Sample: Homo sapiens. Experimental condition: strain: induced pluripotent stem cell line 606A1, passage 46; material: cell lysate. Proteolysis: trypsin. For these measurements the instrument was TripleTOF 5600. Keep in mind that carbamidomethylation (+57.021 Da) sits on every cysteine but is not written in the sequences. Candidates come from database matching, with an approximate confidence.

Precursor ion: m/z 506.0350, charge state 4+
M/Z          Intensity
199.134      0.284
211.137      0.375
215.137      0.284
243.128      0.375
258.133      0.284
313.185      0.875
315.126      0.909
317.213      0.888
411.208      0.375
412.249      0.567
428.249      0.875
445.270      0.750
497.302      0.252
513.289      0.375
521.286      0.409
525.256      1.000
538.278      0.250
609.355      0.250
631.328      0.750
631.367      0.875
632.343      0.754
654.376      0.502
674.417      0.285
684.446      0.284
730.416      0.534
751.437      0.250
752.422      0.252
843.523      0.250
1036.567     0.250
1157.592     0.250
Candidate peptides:
- VVNVELPIEANLVWQLGK [99%]
Mods: none
Theoretical neutral mass: 2020.1357 Da
Error: -12.3 ppm
Cleavages seen: 9 of 17
Protein match: Heat shock protein 105 kDa (HSPH1, Q92598)
Location: 591-608
Protein's organism: Homo sapiens
Precursor neutral mass: 2020.111 Da
Residues whose order the peaks leave open: V1-N3, E5-L6, I8-N11, L16-K18
Fragment annotation:
mz,ion
313.185,b3
315.126,internal EAN
317.213,y3
412.249,b4
428.249,y4-NH3
445.270,y4
631.367,y5
654.376,b6
730.416,y6
751.437,b7
843.523,y7